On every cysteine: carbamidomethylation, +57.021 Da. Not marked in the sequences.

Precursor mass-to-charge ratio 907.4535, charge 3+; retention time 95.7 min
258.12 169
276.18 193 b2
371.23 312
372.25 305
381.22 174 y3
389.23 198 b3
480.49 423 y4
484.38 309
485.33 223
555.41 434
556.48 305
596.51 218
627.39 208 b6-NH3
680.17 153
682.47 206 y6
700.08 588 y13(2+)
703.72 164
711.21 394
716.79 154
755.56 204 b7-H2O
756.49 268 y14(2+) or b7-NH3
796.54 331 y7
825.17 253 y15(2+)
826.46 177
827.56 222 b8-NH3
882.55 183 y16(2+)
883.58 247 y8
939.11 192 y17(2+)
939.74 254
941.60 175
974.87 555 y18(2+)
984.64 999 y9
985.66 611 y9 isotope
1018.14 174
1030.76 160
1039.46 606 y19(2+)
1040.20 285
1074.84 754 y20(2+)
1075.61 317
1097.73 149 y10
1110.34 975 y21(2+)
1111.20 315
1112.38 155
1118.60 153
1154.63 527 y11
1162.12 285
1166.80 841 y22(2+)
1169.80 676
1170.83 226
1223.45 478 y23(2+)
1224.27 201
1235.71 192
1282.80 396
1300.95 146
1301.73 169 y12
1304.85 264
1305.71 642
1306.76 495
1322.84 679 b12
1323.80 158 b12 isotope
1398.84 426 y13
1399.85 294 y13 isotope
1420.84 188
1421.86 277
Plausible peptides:
1. QFLLAAEAIDDIPFGITSNSDVFSK plus a sodium ion in place of a proton (+21.982 Da), site not determined (prob. 90%)
Neutral mass: 2719.339 Da

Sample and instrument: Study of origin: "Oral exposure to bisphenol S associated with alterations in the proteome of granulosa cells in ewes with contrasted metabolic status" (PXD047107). The sample was obtained from Ovis aries. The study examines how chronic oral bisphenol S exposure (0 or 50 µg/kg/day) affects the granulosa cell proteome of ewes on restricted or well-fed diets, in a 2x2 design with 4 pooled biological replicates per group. Experimental condition: strain: Ile-de-France; material: granulosa cells from preovulatory follicles; fraction: gel band 2. The digest was prepared with trypsin. The experiment used LTQ Orbitrap Velos as its mass spectrometer. Fragment tolerance: 0.5 m/z.